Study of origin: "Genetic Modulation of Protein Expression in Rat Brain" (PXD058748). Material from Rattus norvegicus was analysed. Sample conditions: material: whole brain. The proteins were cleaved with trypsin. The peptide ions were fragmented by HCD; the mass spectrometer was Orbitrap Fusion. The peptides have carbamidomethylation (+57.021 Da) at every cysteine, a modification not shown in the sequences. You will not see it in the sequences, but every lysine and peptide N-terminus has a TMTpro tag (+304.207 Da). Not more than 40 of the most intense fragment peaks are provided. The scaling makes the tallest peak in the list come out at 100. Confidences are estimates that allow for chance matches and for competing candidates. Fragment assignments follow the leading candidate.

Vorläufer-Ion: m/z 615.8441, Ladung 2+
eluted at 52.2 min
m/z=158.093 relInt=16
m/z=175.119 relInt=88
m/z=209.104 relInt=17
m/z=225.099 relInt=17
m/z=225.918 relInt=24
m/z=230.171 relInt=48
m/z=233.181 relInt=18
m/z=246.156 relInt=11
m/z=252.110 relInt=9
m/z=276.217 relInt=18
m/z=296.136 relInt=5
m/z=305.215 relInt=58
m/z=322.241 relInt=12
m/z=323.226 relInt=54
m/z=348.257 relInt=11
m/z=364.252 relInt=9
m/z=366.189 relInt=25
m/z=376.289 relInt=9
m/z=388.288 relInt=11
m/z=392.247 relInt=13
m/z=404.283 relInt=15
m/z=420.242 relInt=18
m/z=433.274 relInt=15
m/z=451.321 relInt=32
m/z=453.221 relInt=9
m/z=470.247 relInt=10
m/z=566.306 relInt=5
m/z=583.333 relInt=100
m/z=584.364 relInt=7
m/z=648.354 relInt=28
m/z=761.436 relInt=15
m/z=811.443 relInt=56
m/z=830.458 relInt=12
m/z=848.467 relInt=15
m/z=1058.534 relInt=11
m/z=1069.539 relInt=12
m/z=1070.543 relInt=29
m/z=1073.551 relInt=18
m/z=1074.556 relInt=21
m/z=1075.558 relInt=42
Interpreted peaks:
  175.119 y1 +R
  246.156 y2 +A
  470.247 y4 +SH
  583.333 y5 +L
  811.443 y7 +LD
  420.242 b1 +D
  648.354 b3 +LD
  761.436 b4 +L
  848.467 b5 +S
  158.093 y1-17
  366.189 y3-17
  453.221 y4-17
  566.306 y5-17
  830.458 b5-18
  392.247 a1
  209.104 internal HA
  225.099 internal SH
  296.136 internal SHA
  305.215 cleaved tag
Putative IDs: {"DLDLSHAR": "high"}
Mods: only the fixed ones | Bond coverage: 6 of 7 | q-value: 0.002 | Precursor neutral mass: 1229.674 Da